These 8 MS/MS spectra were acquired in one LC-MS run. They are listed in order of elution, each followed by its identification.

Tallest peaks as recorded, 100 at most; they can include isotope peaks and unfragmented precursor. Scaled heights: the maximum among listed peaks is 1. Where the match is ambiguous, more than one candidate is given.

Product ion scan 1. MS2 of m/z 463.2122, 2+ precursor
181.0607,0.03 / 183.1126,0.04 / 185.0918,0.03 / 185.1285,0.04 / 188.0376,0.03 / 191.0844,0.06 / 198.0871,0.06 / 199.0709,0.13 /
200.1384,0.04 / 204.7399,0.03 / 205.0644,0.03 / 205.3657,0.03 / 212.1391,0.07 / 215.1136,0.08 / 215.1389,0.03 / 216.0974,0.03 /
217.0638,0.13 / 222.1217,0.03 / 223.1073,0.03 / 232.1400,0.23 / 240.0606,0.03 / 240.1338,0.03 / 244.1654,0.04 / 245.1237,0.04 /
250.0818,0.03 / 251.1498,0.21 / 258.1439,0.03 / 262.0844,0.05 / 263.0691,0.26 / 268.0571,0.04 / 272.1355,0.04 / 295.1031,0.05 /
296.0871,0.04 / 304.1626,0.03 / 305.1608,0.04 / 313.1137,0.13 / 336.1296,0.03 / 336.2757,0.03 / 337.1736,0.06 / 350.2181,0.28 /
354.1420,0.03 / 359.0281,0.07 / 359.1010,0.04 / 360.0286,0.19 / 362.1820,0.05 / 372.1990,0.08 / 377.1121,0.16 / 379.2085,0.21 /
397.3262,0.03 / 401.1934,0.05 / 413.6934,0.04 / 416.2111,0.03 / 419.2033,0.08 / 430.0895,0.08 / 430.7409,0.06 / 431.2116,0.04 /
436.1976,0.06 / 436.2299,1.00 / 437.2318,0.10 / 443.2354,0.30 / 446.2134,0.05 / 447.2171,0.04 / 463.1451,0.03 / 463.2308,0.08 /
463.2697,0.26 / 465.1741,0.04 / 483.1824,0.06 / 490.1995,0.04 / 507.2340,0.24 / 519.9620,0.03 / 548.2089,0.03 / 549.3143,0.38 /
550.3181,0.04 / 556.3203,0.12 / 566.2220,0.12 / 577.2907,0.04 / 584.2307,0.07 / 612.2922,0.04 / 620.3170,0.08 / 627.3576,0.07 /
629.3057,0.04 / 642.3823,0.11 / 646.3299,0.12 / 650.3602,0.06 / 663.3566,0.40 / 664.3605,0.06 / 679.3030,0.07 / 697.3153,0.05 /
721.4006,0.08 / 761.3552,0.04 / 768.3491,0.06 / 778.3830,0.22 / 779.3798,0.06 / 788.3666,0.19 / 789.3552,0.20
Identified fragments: 232.1400 y2, 379.2085 y3, 436.2299 y4, 549.3143 y5, 663.3566 y6, 778.3830 y7, 263.0691 b2, 377.1121 b3, 490.1995 b4, 215.1136 y2-NH3, 362.1820 y3-NH3, 419.2033 y4-NH3, 646.3299 y6-NH3, 761.3552 y7-NH3, 199.0709 b2-CH4SO, 313.1137 b3-CH4SO, 359.1010 b3-H2O, 431.2116 parent-CH4SO 2+, 437.2318 y4 isotope, 550.3181 y5 isotope, 664.3605 y6 isotope, 779.3798 y7 isotope
Top hit: M(+15.99)DNLGFGR (prob. 0.99)
Mods: oxidation on M1 | Molecular formula: C38H60N12O13S | Share of listed intensity explained: 43%
Likely interfering peptide: ESHETLAIAM(+15.99)NR [z=3] - 354.1420 b3, 436.1976 y3, 483.1824 b4, 507.2340 y4, 584.2307 b5, 620.3170 y5, 697.3153 b6, 768.3491 b7

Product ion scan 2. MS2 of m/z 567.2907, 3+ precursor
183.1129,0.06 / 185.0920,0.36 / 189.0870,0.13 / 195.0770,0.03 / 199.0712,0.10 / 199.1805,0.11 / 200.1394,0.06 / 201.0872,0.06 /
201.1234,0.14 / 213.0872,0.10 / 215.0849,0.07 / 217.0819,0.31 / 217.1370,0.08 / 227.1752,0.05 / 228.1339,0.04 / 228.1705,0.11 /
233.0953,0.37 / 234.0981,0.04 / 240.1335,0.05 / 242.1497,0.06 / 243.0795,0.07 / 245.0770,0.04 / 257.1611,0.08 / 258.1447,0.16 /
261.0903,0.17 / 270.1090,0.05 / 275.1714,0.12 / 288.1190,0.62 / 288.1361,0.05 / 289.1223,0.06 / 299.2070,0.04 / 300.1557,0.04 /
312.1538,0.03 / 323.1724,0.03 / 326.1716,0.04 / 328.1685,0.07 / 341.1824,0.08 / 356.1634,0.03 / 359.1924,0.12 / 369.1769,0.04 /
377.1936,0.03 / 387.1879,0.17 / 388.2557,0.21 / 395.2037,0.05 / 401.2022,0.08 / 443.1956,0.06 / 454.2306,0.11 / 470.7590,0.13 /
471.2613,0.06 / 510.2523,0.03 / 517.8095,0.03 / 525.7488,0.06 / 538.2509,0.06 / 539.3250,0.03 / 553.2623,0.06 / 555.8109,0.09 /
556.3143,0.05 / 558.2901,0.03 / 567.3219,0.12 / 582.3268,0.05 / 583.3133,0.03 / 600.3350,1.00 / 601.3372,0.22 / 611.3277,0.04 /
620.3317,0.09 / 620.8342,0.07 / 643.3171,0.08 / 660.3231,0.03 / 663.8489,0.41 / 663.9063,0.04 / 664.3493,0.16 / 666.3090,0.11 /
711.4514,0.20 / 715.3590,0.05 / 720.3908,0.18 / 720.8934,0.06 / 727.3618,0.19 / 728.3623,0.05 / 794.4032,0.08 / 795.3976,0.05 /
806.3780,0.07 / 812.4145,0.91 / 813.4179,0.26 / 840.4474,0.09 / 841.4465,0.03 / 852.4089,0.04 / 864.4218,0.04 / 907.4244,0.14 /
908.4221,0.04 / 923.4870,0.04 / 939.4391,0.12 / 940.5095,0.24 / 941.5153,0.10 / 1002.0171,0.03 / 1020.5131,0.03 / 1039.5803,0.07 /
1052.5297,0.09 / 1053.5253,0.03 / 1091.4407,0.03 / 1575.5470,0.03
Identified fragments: 275.1714 y2, 388.2557 y3, 600.3350 y5, 715.3590 y6, 812.4145 y7, 940.5095 y8, 470.7590 y8 2+, 1039.5803 y9, 555.8109 y10 2+, 620.3317 y11 2+, 663.8489 y12 2+, 720.3908 y13 2+, 261.0903 b2, 257.1611 y2-H2O, 258.1447 y2-NH3, 582.3268 y5-H2O, 583.3133 y5-NH3, 794.4032 y7-H2O, 923.4870 y8-NH3, 611.3277 y11-H2O 2+, 243.0795 b2-H2O, 356.1634 b3-H2O, 443.1956 b4-H2O, 233.0953 a2, 183.1129 internal IS-H2O, 185.0920 internal PD-CO, 189.0870 internal SE-CO, 199.0712 internal SE-H2O, 201.0872 internal EA, 201.1234 internal IS, 213.0872 internal PD, 217.0819 internal SE, 228.1705 internal VK, 242.1497 internal LQ, 270.1090 internal SEA-H2O, 288.1190 internal SEA, 299.2070 internal AVK, 300.1557 internal EAV, 326.1716 internal PDL, 341.1824 internal KPD, 387.1879 internal SEAV, 401.2022 internal ISEA, 454.2306 internal PDLQ, 538.2509 internal PDPDL, 666.3090 internal PDPDLQ, 234.0981 a2 isotope, 289.1223 internal SEA isotope, 471.2613 y8 2+ isotope, 556.3143 y10 2+ isotope, 601.3372 y5 isotope, 620.8342 y11 2+ isotope, 664.3493 y12 2+ isotope, 720.8934 y13 2+ isotope, 813.4179 y7 isotope, 941.5153 y8 isotope
Top hit: EMISEAVKPDPDLQK (prob. 0.99)
Mods: none | Molecular formula: C73H122N18O26S | Share of listed intensity explained: 76%

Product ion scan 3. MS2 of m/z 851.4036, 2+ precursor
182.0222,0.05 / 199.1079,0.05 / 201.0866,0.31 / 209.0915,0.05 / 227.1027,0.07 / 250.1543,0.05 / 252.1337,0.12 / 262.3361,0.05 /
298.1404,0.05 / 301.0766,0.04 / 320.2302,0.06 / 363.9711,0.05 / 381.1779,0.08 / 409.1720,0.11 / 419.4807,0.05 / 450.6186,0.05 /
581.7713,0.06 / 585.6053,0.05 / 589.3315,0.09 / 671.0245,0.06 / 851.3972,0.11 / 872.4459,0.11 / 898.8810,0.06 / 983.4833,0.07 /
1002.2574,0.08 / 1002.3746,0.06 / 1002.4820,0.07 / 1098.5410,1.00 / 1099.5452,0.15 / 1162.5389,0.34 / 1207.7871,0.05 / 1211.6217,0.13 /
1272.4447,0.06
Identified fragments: 589.3315 y5, 1162.5389 y10, 581.7713 y10 2+, 227.1027 b2, 298.1404 b3, 872.4459 y8-CH4SO, 1098.5410 y10-CH4SO, 1211.6217 y11-CH4SO, 209.0915 b2-H2O, 409.1720 b4-H2O, 199.1079 a2, 1099.5452 y10-CH4SO isotope
Top hit: EPAELPEM(+15.99)AESEVVR (prob. 0.90)
Mods: oxidation on M8 | Molecular formula: C71H116N18O28S | Share of listed intensity explained: 58%

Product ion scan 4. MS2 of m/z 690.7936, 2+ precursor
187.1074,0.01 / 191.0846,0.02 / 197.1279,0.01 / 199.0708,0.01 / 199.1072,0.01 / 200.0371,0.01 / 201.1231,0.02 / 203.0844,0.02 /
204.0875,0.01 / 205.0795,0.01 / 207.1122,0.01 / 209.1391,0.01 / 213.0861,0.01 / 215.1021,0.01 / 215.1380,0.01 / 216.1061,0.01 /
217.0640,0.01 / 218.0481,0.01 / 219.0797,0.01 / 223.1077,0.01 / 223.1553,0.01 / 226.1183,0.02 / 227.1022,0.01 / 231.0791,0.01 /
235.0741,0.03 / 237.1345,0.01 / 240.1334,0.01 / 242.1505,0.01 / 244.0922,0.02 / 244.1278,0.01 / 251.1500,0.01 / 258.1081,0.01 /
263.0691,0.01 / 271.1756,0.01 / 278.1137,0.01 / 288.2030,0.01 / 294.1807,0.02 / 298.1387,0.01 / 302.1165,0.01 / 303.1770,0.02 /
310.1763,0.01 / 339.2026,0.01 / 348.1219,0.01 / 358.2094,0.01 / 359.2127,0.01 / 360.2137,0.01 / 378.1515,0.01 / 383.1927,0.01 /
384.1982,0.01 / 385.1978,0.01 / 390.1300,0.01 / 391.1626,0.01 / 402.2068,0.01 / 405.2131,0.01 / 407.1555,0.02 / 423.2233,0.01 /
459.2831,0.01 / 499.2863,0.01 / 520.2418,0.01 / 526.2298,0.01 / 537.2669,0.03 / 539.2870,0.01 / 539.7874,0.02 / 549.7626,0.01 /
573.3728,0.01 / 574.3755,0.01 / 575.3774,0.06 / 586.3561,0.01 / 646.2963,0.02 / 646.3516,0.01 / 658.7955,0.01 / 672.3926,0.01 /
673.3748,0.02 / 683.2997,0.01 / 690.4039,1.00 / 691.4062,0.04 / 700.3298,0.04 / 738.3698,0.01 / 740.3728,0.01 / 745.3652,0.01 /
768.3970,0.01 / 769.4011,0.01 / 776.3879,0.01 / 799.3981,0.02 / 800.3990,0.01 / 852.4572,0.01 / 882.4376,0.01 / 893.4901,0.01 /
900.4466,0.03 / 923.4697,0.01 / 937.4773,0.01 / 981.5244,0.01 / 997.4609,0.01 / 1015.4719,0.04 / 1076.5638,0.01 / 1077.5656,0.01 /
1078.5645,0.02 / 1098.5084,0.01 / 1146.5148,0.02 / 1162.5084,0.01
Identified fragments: 294.1807 y2, 423.2233 y3, 537.2669 y4, 700.3298 y5, 799.3981 y6, 900.4466 y7, 1015.4719 y8, 1146.5148 y9, 235.0741 b2, 405.2131 y3-H2O, 520.2418 y4-NH3, 683.2997 y5-NH3, 882.4376 y7-H2O, 997.4609 y8-H2O, 217.0640 b2-H2O, 302.1165 b3-CH4SO, 658.7955 parent-CH4SO 2+, 348.1219 internal MDT, 391.1626 internal NEF, 407.1555 internal YNE, 800.3990 y6 isotope
Top hit: SM(+15.99)MDTVYNEFK (prob. 0.99)
Mods: oxidation on M2 | Molecular formula: C59H89N13O21S2 | Share of listed intensity explained: 16%

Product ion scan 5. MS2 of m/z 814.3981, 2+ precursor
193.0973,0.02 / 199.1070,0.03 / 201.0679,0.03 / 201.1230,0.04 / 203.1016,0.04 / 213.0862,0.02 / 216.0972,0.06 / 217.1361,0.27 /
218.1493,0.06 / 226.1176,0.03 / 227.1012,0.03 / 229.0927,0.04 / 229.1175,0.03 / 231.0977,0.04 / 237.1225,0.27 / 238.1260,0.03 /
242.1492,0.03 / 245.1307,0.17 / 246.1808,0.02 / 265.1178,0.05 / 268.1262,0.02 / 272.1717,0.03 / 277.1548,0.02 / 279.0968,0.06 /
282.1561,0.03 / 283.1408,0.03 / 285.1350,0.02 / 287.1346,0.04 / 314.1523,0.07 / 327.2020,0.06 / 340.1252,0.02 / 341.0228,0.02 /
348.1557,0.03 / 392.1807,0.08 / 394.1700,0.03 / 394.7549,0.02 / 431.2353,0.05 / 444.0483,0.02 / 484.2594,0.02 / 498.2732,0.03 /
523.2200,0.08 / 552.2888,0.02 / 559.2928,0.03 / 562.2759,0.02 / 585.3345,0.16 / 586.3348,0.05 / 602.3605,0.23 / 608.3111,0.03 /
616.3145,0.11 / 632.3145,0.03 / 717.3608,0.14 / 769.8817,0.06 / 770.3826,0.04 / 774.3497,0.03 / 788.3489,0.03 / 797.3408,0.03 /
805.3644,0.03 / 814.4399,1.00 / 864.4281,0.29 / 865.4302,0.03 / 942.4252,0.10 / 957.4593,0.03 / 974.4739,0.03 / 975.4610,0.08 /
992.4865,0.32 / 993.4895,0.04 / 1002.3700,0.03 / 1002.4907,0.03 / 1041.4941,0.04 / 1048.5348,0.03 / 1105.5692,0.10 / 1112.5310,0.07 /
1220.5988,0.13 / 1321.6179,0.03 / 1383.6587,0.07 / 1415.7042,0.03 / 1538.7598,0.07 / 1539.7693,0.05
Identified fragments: 431.2353 y4, 559.2928 y5, 616.3145 y6, 717.3608 y7, 864.4281 y8, 992.4865 y9, 1105.5692 y10, 1220.5988 y11, 1383.6587 y12, 245.1307 b2, 523.2200 b4, 974.4739 y9-H2O, 975.4610 y9-NH3, 1321.6179 b12-H2O, 217.1361 a2, 201.1230 internal DI-CO, 229.1175 internal DI, 242.1492 internal IQ, 277.1548 internal LY, 279.0968 internal YD, 287.1346 internal TGQ, 392.1807 internal LYD, 865.4302 y8 isotope, 993.4895 y9 isotope
Top hit: MLYDIQFTGQAANR (prob. 0.99)
Mods: none | Molecular formula: C71H110N20O22S | Share of listed intensity explained: 40%

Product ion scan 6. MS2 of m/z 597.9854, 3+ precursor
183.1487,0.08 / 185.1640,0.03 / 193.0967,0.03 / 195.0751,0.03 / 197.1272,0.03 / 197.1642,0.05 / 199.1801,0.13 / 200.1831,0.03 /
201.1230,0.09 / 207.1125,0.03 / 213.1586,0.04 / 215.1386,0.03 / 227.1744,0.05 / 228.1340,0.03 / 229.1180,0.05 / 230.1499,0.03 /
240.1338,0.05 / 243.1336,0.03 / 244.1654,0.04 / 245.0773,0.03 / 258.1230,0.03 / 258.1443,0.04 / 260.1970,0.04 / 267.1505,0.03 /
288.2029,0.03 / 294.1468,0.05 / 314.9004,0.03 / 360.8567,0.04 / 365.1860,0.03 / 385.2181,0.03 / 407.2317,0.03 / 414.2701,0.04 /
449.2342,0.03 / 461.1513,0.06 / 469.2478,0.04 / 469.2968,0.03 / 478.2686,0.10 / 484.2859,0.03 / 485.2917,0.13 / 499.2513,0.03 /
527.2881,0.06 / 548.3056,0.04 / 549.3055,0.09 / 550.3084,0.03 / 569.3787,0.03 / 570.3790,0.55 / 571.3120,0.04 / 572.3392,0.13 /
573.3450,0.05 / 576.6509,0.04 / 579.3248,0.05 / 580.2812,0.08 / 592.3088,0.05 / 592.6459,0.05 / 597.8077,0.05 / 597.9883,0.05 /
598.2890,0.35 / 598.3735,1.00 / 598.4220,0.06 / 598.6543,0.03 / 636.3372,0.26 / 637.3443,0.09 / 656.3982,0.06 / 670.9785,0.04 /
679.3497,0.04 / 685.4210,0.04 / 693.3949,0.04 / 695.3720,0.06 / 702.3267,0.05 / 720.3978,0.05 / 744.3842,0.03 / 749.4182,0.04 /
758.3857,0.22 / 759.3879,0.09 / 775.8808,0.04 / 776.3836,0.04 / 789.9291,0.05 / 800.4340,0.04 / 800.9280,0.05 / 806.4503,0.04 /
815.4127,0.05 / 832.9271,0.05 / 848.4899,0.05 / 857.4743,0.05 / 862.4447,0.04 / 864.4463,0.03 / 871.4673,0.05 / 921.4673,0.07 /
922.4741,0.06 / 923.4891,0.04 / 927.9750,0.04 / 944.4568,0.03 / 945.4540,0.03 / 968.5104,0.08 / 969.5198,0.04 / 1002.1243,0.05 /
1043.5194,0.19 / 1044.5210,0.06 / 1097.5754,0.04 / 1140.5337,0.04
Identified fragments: 260.1970 y2, 407.2317 y3, 478.2686 y4, 549.3055 y5, 636.3372 y6, 749.4182 y7, 864.4463 y8, 921.4673 y9, 758.3857 b8, 871.4673 b9, 1043.5194 b11, 414.2701 y4-CH4SO, 572.3392 y6-CH4SO, 685.4210 y7-CH4SO, 857.4743 y9-CH4SO, 576.6509 parent-CH4SO 3+, 592.3088 parent-NH3 3+, 228.1340 internal GGI, 550.3084 y5 isotope, 573.3450 y6-CH4SO isotope, 592.6459 parent-NH3 3+ isotope, 637.3443 y6 isotope, 759.3879 b8 isotope, 922.4741 y9 isotope, 1044.5210 b11 isotope
Top hit: KMIDVGGGIGDISAAM(+15.99)LK (prob. 0.99)
Mods: oxidation on M16 | Molecular formula: C76H134N20O25S2 | Share of listed intensity explained: 27%

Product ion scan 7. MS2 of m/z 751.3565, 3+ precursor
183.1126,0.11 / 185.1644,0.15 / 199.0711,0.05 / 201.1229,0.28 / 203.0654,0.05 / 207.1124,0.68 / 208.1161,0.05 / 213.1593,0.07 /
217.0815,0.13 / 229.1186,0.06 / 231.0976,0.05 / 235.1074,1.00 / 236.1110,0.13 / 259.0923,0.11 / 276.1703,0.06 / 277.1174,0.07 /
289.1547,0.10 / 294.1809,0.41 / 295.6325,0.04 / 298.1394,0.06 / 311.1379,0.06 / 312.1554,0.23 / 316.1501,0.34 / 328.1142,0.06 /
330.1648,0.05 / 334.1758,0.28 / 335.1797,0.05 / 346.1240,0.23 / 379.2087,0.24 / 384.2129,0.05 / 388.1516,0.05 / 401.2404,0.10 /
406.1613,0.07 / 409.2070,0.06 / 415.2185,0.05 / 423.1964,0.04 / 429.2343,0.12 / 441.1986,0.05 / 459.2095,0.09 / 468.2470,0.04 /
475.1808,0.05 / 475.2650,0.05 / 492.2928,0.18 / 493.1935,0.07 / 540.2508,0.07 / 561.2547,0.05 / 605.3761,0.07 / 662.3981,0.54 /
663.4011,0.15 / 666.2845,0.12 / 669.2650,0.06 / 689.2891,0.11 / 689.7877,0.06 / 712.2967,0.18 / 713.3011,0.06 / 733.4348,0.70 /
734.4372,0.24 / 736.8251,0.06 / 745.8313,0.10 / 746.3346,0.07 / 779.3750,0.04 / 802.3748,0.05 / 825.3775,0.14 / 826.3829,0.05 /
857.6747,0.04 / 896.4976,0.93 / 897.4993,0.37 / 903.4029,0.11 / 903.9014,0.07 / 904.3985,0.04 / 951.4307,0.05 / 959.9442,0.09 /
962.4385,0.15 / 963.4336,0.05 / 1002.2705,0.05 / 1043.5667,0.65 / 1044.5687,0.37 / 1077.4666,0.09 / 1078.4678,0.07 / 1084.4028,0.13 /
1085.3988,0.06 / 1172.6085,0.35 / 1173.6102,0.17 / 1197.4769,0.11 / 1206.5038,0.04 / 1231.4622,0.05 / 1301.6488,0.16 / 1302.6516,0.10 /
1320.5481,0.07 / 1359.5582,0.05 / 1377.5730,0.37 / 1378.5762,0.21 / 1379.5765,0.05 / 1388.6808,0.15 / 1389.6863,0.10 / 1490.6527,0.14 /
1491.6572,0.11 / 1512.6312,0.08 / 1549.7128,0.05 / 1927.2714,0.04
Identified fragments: 294.1809 y2, 409.2070 y3, 540.2508 y4, 712.2967 y6, 825.3775 y7, 962.4385 y8, 1077.4666 y9, 1206.5038 y10, 1320.5481 y11, 1377.5730 y12, 689.2891 y12 2+, 1490.6527 y13, 745.8313 y13 2+, 802.3748 y14 2+, 903.4029 y16 2+, 959.9442 y17 2+, 235.1074 b2, 334.1758 b3, 276.1703 y2-H2O, 1359.5582 y12-H2O, 736.8251 y13-H2O 2+, 951.4307 y17-NH3 2+, 207.1124 a2, 298.1394 internal LSD-H2O, 316.1501 internal LSD, 415.2185 internal VLSD, 423.1964 internal DHLG, 429.2343 internal LSDI, 208.1161 a2 isotope, 236.1110 b2 isotope, 335.1797 b3 isotope, 689.7877 y12 2+ isotope, 713.3011 y6 isotope, 746.3346 y13 2+ isotope, 826.3829 y7 isotope, 903.9014 y16 2+ isotope, 904.3985 y16 2+ 2nd isotope, 963.4336 y8 isotope, 1078.4678 y9 isotope, 1378.5762 y12 isotope, 1379.5765 y12 2nd isotope, 1491.6572 y13 isotope
Top hit: YAVLSDILGNEDHLGDMDFK (prob. 0.99)
Mods: none | Molecular formula: C99H150N24O34S | Share of listed intensity explained: 41%

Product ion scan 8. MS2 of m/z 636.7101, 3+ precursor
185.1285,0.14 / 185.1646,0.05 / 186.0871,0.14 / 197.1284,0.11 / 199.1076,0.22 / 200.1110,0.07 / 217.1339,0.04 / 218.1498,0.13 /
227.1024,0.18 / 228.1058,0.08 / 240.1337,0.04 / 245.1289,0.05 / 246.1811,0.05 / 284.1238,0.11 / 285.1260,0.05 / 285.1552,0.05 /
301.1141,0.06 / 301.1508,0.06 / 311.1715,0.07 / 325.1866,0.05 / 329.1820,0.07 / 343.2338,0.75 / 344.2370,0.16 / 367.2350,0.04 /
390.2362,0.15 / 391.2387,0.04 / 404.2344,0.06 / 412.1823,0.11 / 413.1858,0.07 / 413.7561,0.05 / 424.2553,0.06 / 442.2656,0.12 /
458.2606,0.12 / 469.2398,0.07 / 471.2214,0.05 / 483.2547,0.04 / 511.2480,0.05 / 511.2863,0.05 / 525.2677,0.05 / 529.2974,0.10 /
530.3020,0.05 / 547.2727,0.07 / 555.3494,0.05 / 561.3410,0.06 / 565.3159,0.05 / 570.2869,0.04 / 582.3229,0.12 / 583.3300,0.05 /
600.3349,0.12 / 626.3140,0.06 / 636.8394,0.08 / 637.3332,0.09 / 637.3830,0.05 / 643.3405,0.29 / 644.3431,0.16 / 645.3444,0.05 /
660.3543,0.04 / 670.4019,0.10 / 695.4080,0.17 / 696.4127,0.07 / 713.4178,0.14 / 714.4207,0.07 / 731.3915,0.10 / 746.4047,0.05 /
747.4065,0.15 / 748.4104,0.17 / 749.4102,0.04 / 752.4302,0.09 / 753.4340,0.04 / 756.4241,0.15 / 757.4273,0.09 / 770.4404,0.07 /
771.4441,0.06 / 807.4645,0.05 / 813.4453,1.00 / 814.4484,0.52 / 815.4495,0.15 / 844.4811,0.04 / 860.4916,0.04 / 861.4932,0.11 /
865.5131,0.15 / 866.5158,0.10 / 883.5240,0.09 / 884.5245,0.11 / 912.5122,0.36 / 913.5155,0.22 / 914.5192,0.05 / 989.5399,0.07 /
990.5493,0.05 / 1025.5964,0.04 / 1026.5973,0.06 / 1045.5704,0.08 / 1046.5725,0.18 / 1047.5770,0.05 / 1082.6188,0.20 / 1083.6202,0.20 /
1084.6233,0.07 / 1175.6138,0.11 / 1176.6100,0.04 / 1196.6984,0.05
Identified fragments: 246.1811 y2, 343.2338 y3, 458.2606 y4, 643.3405 y6, 756.4241 y7, 813.4453 y8, 912.5122 y9, 1025.5964 y10, 1082.6188 y11, 185.1285 b2, 442.2656 b5, 529.2974 b6, 600.3349 b7, 713.4178 b8, 883.5240 b10, 626.3140 y6-NH3, 325.1866 b4-H2O, 424.2553 b5-H2O, 511.2863 b6-H2O, 582.3229 b7-H2O, 695.4080 b8-H2O, 865.5131 b10-H2O, 186.0871 internal NA, 197.1284 internal PV, 284.1238 internal ADP, 285.1552 internal GIN, 301.1141 internal NAD, 329.1820 internal AGTV, 285.1260 internal ADP isotope, 344.2370 y3 isotope, 530.3020 b6 isotope, 583.3300 b7-H2O isotope, 644.3431 y6 isotope, 645.3444 y6 2nd isotope, 696.4127 b8-H2O isotope, 714.4207 b8 isotope, 757.4273 y7 isotope, 814.4484 y8 isotope, 815.4495 y8 2nd isotope, 866.5158 b10-H2O isotope, 913.5155 y9 isotope, 914.5192 y9 2nd isotope, 1083.6202 y11 isotope, 1084.6233 y11 2nd isotope
Top hit: IAGTVSALLGLVGINADPVK (prob. 0.99)
Mods: none | Molecular formula: C86H150N22O26 | Share of listed intensity explained: 62%
Likely interfering peptide: ETLNAFADAMIAIAEEAK [z=3] - 218.1498 y2, 547.2727 y5, 660.3543 y6, 731.3915 y7, 844.4811 y8

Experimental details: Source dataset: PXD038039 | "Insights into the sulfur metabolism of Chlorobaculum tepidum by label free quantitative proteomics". The sample was obtained from Chlorobaculum tepidum TLS. The sample: material: whole cell lysate; time: 20 hours post incubation. Peptides were produced with trypsin as the protease. Ion dissociation was performed by HCD.